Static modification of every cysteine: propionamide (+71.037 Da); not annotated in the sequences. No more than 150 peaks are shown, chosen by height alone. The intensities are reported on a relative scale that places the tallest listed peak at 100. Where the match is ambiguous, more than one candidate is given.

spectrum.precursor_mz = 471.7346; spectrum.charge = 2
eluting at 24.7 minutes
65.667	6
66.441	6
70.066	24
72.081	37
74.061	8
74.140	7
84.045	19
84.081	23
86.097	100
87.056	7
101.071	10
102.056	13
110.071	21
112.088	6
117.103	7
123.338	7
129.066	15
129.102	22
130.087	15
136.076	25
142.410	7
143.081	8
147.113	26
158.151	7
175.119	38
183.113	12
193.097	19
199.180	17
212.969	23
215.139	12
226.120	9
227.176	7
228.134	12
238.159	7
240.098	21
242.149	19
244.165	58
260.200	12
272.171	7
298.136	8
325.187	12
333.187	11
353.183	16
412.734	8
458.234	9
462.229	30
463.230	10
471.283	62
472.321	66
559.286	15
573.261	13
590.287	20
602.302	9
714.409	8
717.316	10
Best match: (pyro)-QQLQEASR, 99%
Modifications: cyclisation to pyroglutamate on the N-terminus
Chemical formula: C38H63N13O15
Calculated monoisotopic mass: 941.4567 Da
Precursor mass error: -2.1 ppm
Share of listed intensity explained: 32%
Protein match: Clustered mitochondria protein homolog (CLUH, A0A3Q1LJJ5)
Location: 1458-1465
Protein's organism: Bos taurus
Order taken from the database: Q1-Q2, A6-S7
Fragment matches:
- y1, 175.119
- y3, 333.187
- y4, 462.229
- y5, 590.287
- b2, 240.098
- b3, 353.183
- y5-NH3, 573.261
- a1, 84.045
- a3, 325.187
- imm L/I, 86.097
- imm Q, 101.071
- imm E, 102.056
- imm R-NH3, 112.088
- y4 isotope, 463.230

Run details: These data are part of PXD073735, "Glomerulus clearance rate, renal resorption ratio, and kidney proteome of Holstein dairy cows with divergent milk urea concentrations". Sample from Bos taurus. Sample details: strain: German Holstein; material: kidney cortex and medulla; medium: total mixed ration, 15% crude protein. Proteolysis: trypsin. The spectra were recorded on Q Exactive HF.